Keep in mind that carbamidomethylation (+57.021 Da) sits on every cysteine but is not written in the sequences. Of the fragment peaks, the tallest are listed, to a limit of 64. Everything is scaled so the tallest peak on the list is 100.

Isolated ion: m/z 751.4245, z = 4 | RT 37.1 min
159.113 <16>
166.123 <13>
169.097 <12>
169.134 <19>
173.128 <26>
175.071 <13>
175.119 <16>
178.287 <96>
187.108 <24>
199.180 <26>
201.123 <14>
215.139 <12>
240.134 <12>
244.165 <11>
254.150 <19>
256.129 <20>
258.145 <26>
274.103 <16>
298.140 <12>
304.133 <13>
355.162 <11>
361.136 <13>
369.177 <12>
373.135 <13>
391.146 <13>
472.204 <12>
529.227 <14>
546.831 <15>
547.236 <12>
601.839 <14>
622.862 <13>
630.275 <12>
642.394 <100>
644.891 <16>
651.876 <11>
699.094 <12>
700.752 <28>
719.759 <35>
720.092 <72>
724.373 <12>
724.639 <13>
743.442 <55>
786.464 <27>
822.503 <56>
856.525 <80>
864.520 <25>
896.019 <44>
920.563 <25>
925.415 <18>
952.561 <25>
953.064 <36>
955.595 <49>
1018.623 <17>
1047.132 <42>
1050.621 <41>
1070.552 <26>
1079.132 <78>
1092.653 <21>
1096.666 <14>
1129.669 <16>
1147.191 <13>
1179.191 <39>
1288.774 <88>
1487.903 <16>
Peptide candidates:
* VSSSEGVTVGPVLM[Oxidation]GVAKPVHVLTPIASVR (0.99)
Modifications: oxidation on M14 | Formula: C133H228N36O40S | Precursor mass error: +1.8 ppm | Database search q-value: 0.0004 | Protein: NADP-dependent malic enzyme (maeB, P76558) | Location: 712-741 | Protein's organism: Escherichia coli
Assigned peaks: [(159.113, "a2"), (169.097, "b2-H2O"), (173.128, "internal VT-CO"), (175.071, "internal SS"), (175.119, "y1"), (187.108, "b2"), (201.123, "internal VT"), (215.139, "internal LT"), (240.134, "internal GVT-H2O"), (254.150, "internal VGP"), (256.129, "b3-H2O"), (258.145, "internal GVT"), (274.103, "internal SEG"), (304.133, "internal M[Oxidation]GV"), (361.136, "internal SSEG"), (391.146, "internal SSSE"), (472.204, "b5-H2O"), (529.227, "b6-H2O"), (546.831, "y10++"), (547.236, "b6"), (642.394, "y6"), (644.891, "y12++"), (700.752, "y20+++"), (719.759, "y21+++"), (720.092, "y21+++ isotope"), (743.442, "y7"), (786.464, "y23+++"), (822.503, "y16++"), (856.525, "y8"), (896.019, "y17++"), (920.563, "y18-CH4SO++"), (952.561, "y18++"), (953.064, "y18++ isotope"), (955.595, "y9"), (1018.623, "y20-CH4SO++"), (1047.132, "y21-CH4SO++"), (1050.621, "y20++"), (1079.132, "y21++"), (1092.653, "y10"), (1147.191, "y23-CH4SO++"), (1179.191, "y23++"), (1288.774, "y12"), (1487.903, "y14")]

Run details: Sampled organism(s): Escherichia coli. Anti-FLAG pulldown with TEV elution; sulfo-SDA crosslinking (50-1000 µM) with UV stimulation at 365 nm; LysC/trypsin digestion; Superdex peptide SEC fractionation; nanoLC on 50 cm EASY-Spray C18; Orbitrap Fusion Lumos DDA with HCD; xiSEARCH. The protein sample was treated with trypsin for digestion. The data come from Orbitrap Fusion Lumos.